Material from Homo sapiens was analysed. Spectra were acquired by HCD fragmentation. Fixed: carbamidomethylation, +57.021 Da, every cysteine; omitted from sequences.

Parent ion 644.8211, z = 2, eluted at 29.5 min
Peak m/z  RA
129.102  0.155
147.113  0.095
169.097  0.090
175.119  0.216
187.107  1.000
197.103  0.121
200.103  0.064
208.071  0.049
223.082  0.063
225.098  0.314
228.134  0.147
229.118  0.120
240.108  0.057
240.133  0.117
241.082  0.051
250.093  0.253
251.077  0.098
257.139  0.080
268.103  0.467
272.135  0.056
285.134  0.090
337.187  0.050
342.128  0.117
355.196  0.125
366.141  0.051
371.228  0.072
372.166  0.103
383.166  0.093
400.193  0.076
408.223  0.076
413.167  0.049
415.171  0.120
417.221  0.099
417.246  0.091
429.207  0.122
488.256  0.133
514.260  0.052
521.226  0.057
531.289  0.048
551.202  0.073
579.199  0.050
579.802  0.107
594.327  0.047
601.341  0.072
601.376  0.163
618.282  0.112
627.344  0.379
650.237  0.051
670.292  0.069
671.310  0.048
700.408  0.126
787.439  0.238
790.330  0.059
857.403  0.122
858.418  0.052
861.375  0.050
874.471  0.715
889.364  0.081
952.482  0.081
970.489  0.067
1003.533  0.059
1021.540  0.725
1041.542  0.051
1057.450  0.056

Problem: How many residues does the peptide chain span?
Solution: 11 residues.

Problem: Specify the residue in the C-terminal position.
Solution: R, that is, arginine.

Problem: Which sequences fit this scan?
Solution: (carb)-SHFSSVLAQNR (99%)

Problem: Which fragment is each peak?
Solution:
175.12 → y1
417.22 → y3
488.26 → y4
601.34 → y5
700.41 → y6
787.44 → y7
874.47 → y8
1021.54 → y9
579.80 → y10 2+
268.10 → b2
415.17 → b3
272.14 → y2-NH3
400.19 → y3-NH3
1003.53 → y9-H2O
250.09 → b2-H2O
670.29 → b6-H2O
240.11 → a2
169.10 → int. SV-H2O
187.11 → int. SV
200.10 → int. AQ
257.14 → int. HF-CO
285.13 → int. HF
371.23 → int. SVLA
372.17 → int. HFS

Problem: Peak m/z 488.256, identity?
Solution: The peak at m/z 488.256 belongs to y4, i.e. the last 4 residues (AQNR), charge 1+.

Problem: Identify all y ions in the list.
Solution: y1, y3, y4, y5, y6, y7, y8, y9 and y10.